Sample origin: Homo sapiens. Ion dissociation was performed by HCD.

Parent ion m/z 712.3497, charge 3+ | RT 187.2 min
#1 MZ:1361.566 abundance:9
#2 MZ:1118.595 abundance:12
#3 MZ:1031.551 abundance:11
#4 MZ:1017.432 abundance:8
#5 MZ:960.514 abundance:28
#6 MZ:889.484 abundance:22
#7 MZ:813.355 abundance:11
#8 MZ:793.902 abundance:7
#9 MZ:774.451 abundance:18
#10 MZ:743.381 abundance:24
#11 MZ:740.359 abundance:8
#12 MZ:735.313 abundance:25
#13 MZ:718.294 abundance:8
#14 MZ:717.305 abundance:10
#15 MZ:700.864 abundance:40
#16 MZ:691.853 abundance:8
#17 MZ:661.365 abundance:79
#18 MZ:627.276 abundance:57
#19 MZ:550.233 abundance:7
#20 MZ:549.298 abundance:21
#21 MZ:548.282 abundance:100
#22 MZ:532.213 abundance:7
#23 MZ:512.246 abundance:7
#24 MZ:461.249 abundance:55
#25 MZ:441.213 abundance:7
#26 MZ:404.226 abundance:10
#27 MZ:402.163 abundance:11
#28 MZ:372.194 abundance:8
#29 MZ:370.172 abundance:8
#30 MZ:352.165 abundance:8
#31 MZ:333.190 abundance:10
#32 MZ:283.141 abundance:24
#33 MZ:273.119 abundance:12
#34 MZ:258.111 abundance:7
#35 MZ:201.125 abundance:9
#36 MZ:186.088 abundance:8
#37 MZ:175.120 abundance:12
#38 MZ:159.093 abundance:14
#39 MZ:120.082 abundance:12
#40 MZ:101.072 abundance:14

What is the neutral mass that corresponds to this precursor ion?
2134.027 Da. Working: subtract the proton mass 1.00728 from the m/z, then multiply by 3.

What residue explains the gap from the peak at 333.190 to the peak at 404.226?
The residue matching the gap of 71.036 is alanine (A), residue mass 71.037.

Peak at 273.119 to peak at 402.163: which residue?
Gap: 129.044 | Match: glutamate (E) | Residue mass: 129.043

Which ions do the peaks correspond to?
y1 +R: 175.12
y3 +AS: 333.19
y4 +A: 404.23
y5 +G: 461.25
y6 +S: 548.28
y7 +L: 661.37
y8 +I: 774.45
y9 +D: 889.48
y10 +A: 960.51
y11 +A: 1031.55
y12 +S: 1118.60
y15^2 +PGQ: 700.86
y16^2 +W: 793.90
b3 +SGQ: 273.12
b4 +E: 402.16
b6 +FW: 735.31
b13: 1361.57
y15-H2O^2: 691.85
b5-NH3: 532.21
b6-H2O: 717.31
b6-NH3: 718.29
internal GQ: 186.09
internal LS: 201.13
internal QE: 258.11
internal PGQ: 283.14
internal PGQS: 370.17
internal PGQSA: 441.21
internal PGQSAA: 512.25
imm(Q): 101.07
imm(F): 120.08
imm(W): 159.09

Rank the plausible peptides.
SGQEFWPGQSAADILSGAASR (near certain)

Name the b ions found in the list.
b3, b4, b6 and b13.

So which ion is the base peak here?
The ion y6 gives the peak at m/z 548.282; it corresponds to the last 6 residues (SGAASR), charge 1+.